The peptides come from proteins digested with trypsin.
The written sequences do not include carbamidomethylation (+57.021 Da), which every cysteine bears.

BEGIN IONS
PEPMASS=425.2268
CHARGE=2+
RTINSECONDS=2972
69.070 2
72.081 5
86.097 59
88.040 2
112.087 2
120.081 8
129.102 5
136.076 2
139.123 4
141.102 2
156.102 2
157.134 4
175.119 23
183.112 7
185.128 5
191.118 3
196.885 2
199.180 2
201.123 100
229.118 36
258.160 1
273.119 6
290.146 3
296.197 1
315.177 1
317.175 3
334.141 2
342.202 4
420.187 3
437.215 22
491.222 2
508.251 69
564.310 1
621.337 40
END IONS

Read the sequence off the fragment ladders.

The precursor m/z of 425.2268 at charge 2+ translates to a neutral mass of 848.439 Da.

Beginning at water plus a proton (19.018), read the y ions from the C-terminus:
y1 175.119: +156.101 = R
y2 290.146: +115.027 = D
y3 437.215: +147.069 = F
y4 508.251: +71.036 = A
y5 621.337: +113.086 = L/I
Spacing between the final y ion and MH+: 228.11 = perhaps D + L/I, or E + V, or M + P (order unknown)

From the N-terminus, the b series, with one proton (1.007) as its origin:
b2 229.118: +228.111 = perhaps D + L/I, or E + V, or M + P (order unknown)
b3 342.202: +113.084 = L/I

That gives (228.111 Da)LAFDR; these steps do not settle the rest. Read L as L or I.

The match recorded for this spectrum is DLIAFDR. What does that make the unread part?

Gap 228.111 -> DL (228.111)
Total: 848.439 Da calculated, 848.439 Da from the precursor.

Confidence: 99%
Fragment ions:
175.119 y1 +R
290.146 y2 +D
437.215 y3 +F
508.251 y4 +A
621.337 y5 +I
229.118 b2 +DL
342.202 b3 +I
273.119 y2-NH3
420.187 y3-NH3
491.222 y4-NH3
88.040 a1
201.123 a2
157.134 int(IA-CO)
185.128 int(IA)
334.141 int(AFD)
86.097 immonium L/I
112.087 immonium R-NH3
120.081 immonium F